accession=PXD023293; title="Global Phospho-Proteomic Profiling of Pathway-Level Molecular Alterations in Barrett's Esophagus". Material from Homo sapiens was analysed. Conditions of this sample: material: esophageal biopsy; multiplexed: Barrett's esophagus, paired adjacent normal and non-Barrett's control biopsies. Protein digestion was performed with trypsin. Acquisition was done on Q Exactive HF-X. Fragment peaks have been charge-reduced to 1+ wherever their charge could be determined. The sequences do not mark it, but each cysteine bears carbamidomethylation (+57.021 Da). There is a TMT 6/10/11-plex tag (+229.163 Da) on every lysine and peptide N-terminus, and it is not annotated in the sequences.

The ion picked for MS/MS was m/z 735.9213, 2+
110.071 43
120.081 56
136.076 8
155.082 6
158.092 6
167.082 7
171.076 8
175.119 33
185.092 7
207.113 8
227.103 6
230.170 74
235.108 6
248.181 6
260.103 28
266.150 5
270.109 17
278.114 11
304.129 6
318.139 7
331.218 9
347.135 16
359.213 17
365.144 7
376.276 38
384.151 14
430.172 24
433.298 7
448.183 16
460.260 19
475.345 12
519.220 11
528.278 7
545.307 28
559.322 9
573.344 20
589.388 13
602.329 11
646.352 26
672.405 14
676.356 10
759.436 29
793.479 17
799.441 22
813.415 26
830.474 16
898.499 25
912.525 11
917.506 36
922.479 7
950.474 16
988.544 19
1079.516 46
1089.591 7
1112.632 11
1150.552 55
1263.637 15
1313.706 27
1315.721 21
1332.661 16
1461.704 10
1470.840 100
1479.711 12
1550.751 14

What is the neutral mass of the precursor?
1469.828 Da, calculated as (m/z − 1.00728) × 2.

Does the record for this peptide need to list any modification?
None.

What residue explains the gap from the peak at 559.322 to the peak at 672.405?
The residue matching the gap of 113.083 is leucine or isoleucine (L/I), residue mass 113.084.

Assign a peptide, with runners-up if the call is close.
  ETLPELPSVTR	0.99

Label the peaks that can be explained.
  158.09 y1-NH3
  175.12 y1
  230.17 cleaved tag
  331.22 a1
  359.21 b1
  460.26 b2
  559.32 y5
  573.34 b3
  672.41 y6
  799.44 b5
  898.50 y8
  912.53 b6
  1112.63 y10
  1470.84 precursor